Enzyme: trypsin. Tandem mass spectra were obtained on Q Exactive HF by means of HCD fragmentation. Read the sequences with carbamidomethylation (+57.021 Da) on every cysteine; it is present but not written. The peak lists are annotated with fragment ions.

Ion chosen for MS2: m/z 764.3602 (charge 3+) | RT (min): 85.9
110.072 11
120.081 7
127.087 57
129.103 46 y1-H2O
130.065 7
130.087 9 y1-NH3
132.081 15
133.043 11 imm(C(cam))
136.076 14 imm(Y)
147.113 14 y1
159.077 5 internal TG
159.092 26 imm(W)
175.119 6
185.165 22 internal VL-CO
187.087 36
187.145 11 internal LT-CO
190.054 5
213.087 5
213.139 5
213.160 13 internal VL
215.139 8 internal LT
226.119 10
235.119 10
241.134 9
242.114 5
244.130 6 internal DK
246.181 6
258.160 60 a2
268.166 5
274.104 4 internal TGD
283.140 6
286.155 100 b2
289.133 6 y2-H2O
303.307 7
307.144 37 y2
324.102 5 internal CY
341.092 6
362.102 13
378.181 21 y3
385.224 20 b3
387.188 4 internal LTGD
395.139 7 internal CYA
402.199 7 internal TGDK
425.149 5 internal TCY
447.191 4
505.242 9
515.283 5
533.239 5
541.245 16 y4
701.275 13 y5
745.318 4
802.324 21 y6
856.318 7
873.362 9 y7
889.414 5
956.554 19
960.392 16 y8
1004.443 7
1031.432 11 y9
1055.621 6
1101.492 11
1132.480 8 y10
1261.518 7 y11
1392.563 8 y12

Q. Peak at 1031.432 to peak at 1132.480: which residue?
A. The difference is 101.048, which corresponds to threonine (T), residue mass 101.048.

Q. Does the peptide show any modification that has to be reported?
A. No.

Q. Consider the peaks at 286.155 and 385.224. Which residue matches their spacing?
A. Spacing 99.069 -> valine (V), residue mass 99.068.

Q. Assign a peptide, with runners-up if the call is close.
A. VWVLTGDKMETASATCYACK
Reliability: 99%